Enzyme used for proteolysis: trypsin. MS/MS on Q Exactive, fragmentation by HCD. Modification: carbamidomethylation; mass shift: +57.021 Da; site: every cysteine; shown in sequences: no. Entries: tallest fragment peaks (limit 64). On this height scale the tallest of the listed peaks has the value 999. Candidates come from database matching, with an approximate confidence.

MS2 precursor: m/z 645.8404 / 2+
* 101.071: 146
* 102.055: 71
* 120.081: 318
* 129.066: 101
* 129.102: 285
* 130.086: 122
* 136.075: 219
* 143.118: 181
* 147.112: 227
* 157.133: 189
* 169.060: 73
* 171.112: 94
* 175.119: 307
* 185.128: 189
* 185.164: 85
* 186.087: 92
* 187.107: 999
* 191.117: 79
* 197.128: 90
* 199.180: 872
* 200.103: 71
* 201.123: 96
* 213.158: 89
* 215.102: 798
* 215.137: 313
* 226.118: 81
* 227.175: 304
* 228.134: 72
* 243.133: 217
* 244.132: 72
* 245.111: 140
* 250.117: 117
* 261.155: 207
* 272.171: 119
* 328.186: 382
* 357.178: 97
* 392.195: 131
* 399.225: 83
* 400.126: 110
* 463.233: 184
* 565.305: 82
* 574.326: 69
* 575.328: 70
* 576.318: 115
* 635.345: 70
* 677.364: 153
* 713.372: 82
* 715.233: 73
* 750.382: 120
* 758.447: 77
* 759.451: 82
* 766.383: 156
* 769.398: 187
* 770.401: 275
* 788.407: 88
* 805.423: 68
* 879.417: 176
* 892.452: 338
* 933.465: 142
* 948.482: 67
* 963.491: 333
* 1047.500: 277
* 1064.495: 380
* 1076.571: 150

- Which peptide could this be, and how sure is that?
  DVLASQTLAMNK - 0.99

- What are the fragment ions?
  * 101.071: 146 immonium Q
* 102.055: 71 ?
* 120.081: 318 ?
* 129.066: 101 ?
* 129.102: 285 y1-H2O
* 130.086: 122 y1-NH3
* 136.075: 219 ?
* 143.118: 181 ?
* 147.112: 227 y1
* 157.133: 189 ?
* 169.060: 73 ?
* 171.112: 94 ?
* 175.119: 307 ?
* 185.128: 189 ?
* 185.164: 85 ?
* 186.087: 92 ?
* 187.107: 999 a2
* 191.117: 79 ?
* 197.128: 90 ?
* 199.180: 872 ?
* 200.103: 71 ?
* 201.123: 96 ?
* 213.158: 89 ?
* 215.102: 798 b2
* 215.137: 313 ?
* 226.118: 81 ?
* 227.175: 304 ?
* 228.134: 72 ?
* 243.133: 217 ?
* 244.132: 72 ?
* 245.111: 140 ?
* 250.117: 117 ?
* 261.155: 207 y2
* 272.171: 119 ?
* 328.186: 382 b3
* 357.178: 97 ?
* 392.195: 131 y3
* 399.225: 83 b4
* 400.126: 110 ?
* 463.233: 184 y4
* 565.305: 82 ?
* 574.326: 69 ?
* 575.328: 70 ?
* 576.318: 115 y5
* 635.345: 70 ?
* 677.364: 153 y6
* 713.372: 82 ?
* 715.233: 73 ?
* 750.382: 120 ?
* 758.447: 77 ?
* 759.451: 82 ?
* 766.383: 156 ?
* 769.398: 187 ?
* 770.401: 275 ?
* 788.407: 88 ?
* 805.423: 68 y7
* 879.417: 176 ?
* 892.452: 338 y8
* 933.465: 142 ?
* 948.482: 67 ?
* 963.491: 333 y9
* 1047.500: 277 ?
* 1064.495: 380 ?
* 1076.571: 150 y10

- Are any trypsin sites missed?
  No missed sites.

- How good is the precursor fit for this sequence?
  Taking 645.8397 as the calculated m/z, the error equals +1.0 ppm.

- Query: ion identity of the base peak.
  Peak m/z 187.107 -> a2: the first 2 residues (DV), charge 1+, minus CO.